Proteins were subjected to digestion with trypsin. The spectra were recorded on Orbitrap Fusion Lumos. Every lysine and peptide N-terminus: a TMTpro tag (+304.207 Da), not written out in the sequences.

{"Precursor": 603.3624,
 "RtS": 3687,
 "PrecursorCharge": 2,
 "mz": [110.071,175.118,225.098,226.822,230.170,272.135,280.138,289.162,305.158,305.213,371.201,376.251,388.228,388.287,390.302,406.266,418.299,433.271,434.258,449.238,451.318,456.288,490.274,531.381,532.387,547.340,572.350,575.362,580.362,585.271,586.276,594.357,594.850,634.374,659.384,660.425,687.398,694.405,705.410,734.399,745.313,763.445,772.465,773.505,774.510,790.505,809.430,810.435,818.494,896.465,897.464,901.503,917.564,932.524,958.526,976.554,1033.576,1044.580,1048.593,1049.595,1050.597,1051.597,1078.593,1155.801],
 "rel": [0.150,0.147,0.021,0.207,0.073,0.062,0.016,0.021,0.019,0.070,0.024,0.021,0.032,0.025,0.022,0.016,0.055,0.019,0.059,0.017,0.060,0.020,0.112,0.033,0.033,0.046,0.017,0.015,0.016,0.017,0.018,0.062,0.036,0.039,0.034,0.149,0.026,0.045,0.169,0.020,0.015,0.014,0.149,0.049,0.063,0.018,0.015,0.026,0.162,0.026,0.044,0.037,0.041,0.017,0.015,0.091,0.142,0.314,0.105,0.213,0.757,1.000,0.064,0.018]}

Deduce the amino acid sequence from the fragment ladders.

Precursor record: m/z 603.3624 | charge 2+ | neutral mass 1204.710 Da.

In the y series, reading runs from the C-terminus and begins at water plus a proton (19.018):
y1 175.118: +156.100 = R
y2 289.162: +114.044 = N
y3 388.228: +99.066 = V
y5 572.350: +184.122 = a gap that could be A + L/I
y6 659.384: +87.034 = S
y7 772.465: +113.081 = L/I
Intact peptide (MH+) less the final y ion: 433.25 = E with the terminal +304.21

b ions, from the N-terminus, starting at a proton (1.007):
b1 434.258: +433.251 = E with the terminal +304.21
b2 547.340: +113.082 = L/I
b3 634.374: +87.034 = S
b4 705.410: +71.036 = A
b5 818.494: +113.084 = L/I
b6 917.564: +99.070 = V
Delta mass, final b ion to full peptide (MH+ minus water): 270.14 = a gap that could be N + R

It matches ELSALVNR, which is 1204.710 Da by calculation. The steps do not tell L from I, so the letters chosen there are not shown by the ladders.

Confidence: firm, 99%
Peak identities:
175.12  y1
272.14  y2-NH3
289.16  y2
305.21  cleaved tag
371.20  y3-NH3
388.23  y3
406.27  a1
434.26  b1
547.34  b2
572.35  y5
594.36  prec-H2O^2
594.85  prec-NH3^2
634.37  b3
659.38  y6
687.40  b4-H2O
705.41  b4
772.47  y7
818.49  b5
917.56  b6